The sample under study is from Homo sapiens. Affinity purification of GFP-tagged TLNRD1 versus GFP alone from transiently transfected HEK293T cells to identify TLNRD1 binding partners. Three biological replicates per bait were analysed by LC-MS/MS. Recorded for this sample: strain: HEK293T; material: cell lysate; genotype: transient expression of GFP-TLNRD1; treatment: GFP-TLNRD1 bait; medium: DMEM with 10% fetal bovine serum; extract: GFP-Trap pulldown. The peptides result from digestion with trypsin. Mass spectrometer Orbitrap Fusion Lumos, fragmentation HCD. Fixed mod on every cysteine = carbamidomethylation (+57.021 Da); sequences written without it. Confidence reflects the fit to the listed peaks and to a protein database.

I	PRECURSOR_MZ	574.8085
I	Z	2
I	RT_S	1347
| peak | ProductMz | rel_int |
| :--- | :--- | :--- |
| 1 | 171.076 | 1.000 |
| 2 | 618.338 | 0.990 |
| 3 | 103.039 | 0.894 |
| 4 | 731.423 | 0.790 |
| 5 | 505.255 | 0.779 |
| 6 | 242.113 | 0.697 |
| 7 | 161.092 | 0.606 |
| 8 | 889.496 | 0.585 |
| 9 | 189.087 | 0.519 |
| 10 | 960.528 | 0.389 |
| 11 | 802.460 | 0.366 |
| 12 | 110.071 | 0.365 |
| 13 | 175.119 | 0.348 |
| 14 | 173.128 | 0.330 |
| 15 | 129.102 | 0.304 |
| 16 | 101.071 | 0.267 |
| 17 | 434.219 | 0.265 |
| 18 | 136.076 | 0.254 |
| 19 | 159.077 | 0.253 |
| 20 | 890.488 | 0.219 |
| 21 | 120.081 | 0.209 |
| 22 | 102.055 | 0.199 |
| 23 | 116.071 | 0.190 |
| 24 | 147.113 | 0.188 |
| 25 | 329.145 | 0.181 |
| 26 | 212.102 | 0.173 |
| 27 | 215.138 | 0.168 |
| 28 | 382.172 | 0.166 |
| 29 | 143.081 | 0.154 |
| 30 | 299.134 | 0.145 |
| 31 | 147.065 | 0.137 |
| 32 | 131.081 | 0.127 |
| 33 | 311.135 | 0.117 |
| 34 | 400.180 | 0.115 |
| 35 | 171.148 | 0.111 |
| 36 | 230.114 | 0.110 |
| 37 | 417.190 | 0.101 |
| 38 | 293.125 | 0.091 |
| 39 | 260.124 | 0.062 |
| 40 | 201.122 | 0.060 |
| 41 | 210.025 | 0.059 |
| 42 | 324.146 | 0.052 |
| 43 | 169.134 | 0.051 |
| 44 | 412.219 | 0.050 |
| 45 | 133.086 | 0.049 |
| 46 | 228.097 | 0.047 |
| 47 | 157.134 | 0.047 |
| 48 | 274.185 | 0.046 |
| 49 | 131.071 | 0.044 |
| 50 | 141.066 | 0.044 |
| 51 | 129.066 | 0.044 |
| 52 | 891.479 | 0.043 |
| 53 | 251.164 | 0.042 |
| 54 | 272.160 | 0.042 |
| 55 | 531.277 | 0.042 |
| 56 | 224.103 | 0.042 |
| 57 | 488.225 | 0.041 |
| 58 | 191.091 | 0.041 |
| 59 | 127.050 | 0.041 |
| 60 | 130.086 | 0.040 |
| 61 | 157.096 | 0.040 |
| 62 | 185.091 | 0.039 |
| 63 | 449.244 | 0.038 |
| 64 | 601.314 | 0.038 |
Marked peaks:
131.081 → internal SA-CO
141.066 → internal SA-H2O
159.077 → internal SA
161.092 → a2
171.076 → b2-H2O
175.119 → y1
189.087 → b2
212.102 → internal ASA-H2O
230.114 → internal ASA
242.113 → b3-H2O
260.124 → b3
272.160 → internal SAL
274.185 → y2
329.145 → b4-H2O
400.180 → b5-H2O
417.190 → y3-NH3
434.219 → y3
488.225 → y4-NH3
505.255 → y4
531.277 → b6
601.314 → y5-NH3
618.338 → y5
731.423 → y6
802.460 → y7
889.496 → y8
960.528 → y9
Likeliest peptide: TSASALLACVR (almost certain)
PTMs: only the fixed ones
Calculated mass: 1147.6019 Da
Bond coverage: 9 of 10
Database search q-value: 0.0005
From protein: Talin rod domain-containing protein 1 (TLNRD1, Q9H1K6)
Protein positions: 223-233
Taxon: Homo sapiens
Observed mass: 1147.602 Da
Specificity: one end was not made by the enzyme
Residues whose order the peaks leave open: T1-S2